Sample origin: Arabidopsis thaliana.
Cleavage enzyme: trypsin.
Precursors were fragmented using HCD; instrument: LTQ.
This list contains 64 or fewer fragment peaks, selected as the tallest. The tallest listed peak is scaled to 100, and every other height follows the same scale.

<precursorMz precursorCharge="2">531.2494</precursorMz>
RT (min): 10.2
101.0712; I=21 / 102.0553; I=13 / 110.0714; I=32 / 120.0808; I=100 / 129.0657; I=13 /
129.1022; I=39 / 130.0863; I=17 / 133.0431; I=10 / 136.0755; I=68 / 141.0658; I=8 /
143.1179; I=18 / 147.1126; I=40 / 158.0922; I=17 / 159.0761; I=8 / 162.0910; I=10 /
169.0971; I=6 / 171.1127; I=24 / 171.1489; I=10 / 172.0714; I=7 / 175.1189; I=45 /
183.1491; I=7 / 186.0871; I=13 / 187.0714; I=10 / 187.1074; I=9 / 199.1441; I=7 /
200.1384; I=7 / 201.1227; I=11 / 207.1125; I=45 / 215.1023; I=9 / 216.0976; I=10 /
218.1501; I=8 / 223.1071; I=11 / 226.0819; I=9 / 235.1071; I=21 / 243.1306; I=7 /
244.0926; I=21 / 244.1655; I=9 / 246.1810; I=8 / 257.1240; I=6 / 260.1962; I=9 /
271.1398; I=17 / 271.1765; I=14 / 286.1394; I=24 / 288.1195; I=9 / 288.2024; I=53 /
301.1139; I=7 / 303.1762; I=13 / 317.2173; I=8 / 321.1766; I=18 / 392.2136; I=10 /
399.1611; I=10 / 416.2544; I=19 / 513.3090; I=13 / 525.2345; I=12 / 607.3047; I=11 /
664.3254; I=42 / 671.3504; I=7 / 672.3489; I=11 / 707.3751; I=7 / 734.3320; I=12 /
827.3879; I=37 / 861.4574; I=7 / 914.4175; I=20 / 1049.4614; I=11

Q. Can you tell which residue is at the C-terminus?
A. Lysine, symbol K.

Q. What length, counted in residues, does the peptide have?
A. 10 amino acid residues.

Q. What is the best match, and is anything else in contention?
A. FSYGSQGSTK
Confidence in the match: near certain, 99%

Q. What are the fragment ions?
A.
y1 147.1126
y4 392.2136
y6 607.3047
y7 664.3254
y8 827.3879
y9 914.4175
b2 235.1071
y1-18 129.1022
y1-17 130.0863
a2 207.1125
Q immonium 101.0712
F immonium 120.0808
Y immonium 136.0755